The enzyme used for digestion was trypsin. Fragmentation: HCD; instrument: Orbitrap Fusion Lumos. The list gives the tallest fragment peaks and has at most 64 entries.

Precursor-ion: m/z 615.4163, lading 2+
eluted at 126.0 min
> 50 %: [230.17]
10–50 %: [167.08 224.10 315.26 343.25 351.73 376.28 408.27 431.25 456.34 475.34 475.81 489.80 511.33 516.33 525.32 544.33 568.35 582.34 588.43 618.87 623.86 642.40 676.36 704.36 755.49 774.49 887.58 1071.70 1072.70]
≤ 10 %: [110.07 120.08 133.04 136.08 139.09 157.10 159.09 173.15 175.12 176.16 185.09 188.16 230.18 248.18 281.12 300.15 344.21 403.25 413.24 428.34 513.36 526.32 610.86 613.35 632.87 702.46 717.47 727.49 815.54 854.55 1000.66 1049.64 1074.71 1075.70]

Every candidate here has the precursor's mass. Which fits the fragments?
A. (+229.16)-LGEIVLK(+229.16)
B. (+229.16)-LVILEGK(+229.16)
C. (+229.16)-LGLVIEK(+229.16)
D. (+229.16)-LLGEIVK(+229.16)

Best fit: D
The b and y ions that match come to 6 for A, 4 for B, 6 for C and 12 for D.

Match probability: 85%
Other possibilities: (+229.16)-ILGELVK(+229.16), probability 10%
Ions assigned under the best match:
  230.17 intact tag
  300.15 internal-LGE
  315.26 a1
  343.25 b1
  376.28 y1
  413.24 internal-LGEI
  428.34 a2
  456.34 b2
  475.34 y2
  513.36 b3
  588.43 y3
  642.40 b4
  717.47 y4
  727.49 a5
  755.49 b5
  774.49 y5
  854.55 b6
  887.58 y6